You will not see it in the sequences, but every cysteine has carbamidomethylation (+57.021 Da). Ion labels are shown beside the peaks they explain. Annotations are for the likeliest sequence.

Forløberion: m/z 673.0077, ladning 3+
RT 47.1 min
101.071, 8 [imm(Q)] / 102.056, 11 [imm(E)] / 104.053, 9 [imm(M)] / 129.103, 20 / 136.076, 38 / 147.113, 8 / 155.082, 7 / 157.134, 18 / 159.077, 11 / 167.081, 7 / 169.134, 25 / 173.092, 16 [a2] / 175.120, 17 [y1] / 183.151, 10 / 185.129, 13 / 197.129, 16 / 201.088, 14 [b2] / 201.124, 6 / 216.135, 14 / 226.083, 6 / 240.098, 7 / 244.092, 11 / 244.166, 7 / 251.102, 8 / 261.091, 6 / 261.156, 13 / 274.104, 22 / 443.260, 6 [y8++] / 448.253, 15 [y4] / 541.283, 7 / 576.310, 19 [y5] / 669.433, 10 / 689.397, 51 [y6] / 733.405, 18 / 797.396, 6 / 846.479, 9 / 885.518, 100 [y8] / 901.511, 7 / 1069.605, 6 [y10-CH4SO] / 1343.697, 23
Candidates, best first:
#1 AENEQQALTM[Oxidation]PVIQSVSR	0.90
Modified residues: oxidation on M10
Elemental formula: C83H141N25O31S
Mass error: +3.3 ppm
Protein: Uncharacterized protein (HMPREF9195_00544, A0AA87NTT5)
Location: 410-427
Neutral mass: 2016.001 Da
Residues whose order the peaks leave open: A1-E2, N3-M10, P11-V12, S15-S17

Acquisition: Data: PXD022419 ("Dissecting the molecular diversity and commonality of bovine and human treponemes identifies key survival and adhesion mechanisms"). Recorded for this sample: organism: Treponema sp. T19; material: cell pellet. Protease: trypsin. Note that the instrument was Q Exactive.